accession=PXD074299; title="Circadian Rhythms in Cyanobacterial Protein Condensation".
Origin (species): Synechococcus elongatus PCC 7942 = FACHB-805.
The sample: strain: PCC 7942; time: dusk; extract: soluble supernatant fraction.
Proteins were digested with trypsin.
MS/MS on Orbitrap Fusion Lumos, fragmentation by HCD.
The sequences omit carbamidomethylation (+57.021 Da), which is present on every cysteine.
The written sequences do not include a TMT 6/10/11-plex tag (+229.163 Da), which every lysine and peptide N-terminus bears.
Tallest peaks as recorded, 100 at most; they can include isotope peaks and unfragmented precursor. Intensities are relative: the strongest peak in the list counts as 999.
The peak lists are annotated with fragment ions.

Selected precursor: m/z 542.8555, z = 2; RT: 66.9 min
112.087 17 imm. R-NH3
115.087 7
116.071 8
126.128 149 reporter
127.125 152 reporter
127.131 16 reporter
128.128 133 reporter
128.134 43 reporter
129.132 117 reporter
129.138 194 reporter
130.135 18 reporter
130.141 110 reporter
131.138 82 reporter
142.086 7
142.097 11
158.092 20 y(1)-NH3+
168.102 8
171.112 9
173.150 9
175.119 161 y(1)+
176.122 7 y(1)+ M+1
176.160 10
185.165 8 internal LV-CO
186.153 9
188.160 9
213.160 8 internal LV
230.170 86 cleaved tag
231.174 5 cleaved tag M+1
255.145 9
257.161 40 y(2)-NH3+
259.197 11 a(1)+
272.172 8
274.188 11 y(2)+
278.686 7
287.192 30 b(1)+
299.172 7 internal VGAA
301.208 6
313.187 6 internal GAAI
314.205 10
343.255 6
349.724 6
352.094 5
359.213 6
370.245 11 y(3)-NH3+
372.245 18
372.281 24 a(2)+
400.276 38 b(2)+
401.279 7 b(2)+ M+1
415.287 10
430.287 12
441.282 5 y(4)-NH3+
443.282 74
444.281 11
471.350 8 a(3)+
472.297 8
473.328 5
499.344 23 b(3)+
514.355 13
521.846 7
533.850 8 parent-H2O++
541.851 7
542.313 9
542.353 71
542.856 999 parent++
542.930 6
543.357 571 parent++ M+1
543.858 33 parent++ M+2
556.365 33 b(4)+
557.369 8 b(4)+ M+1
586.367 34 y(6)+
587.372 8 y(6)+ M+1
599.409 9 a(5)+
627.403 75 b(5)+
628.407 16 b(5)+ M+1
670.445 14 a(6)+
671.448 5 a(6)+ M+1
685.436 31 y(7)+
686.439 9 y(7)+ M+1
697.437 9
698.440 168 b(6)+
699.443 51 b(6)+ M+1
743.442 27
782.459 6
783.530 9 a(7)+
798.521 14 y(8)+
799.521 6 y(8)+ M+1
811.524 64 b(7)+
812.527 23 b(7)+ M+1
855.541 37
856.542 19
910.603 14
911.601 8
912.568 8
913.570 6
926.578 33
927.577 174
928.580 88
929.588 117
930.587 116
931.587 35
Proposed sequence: GLVGAAIVR 0.99
PTMs: only the fixed ones
Mass error: -0.3 ppm
Explained intensity: 77%
Backbone bonds with an ion: 8 of 8
Source protein: GDP-L-fucose synthase (fcl, Q31MI9)
Organism: Synechococcus elongatus
Measured neutral mass: 1083.696 Da